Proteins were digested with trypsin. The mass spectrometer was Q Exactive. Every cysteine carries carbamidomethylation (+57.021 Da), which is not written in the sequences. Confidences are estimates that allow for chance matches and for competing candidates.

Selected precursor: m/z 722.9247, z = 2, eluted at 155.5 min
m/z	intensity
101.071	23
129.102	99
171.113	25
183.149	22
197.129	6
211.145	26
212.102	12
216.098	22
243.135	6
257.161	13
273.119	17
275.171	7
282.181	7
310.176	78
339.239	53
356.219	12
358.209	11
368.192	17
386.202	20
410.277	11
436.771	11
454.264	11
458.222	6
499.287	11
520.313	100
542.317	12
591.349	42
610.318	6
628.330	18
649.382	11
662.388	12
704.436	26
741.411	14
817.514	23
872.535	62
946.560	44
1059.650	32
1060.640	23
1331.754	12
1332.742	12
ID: not identified
Measured neutral mass: 1443.835 Da